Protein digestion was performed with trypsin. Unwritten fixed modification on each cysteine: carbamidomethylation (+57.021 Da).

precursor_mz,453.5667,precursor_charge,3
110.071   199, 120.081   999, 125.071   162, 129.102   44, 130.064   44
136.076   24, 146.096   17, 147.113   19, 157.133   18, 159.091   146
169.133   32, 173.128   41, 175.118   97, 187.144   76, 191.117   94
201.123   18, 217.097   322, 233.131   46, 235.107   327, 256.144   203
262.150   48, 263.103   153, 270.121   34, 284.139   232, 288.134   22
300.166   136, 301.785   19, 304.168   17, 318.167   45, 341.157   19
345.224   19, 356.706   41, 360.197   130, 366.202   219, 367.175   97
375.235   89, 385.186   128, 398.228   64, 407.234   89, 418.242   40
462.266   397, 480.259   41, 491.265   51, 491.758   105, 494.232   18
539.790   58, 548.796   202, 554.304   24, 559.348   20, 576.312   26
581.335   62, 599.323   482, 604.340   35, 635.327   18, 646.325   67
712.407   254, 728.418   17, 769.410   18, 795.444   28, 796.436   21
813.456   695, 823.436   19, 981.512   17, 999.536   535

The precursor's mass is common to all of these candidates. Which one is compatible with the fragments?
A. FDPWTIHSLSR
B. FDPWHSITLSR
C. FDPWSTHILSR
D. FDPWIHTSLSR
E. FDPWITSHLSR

The answer is A. b and y ions matched in the spectrum: 13 for A, 8 for B, 8 for C, 9 for D and 10 for E.

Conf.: 0.99
Peak annotations: 110.071 imm H; 120.081 imm F; 159.091 imm W; 173.128 int. SL-CO; 175.118 y1+; 201.123 int. SL; 235.107 a2+; 256.144 int. PW-CO; 262.150 y2+; 263.103 b2+; 270.121 int. WT-H2O; 284.139 int. PW; 288.134 int. WT; 300.166 y5++; 356.706 y6++; 366.202 y9+++; 367.175 int. PWT-H2O; 375.235 y3+; 385.186 int. PWT; 398.228 y7-H2O++; 407.234 y7++; 462.266 y4+; 491.265 y8-H2O++; 491.758 y8-NH3++; 539.790 y9-H2O++; 548.796 y9++; 599.323 y5+; 635.327 int. PWTIH; 712.407 y6+; 795.444 y7-H2O+; 796.436 y7-NH3+; 813.456 y7+; 981.512 y8-H2O+; 999.536 y8+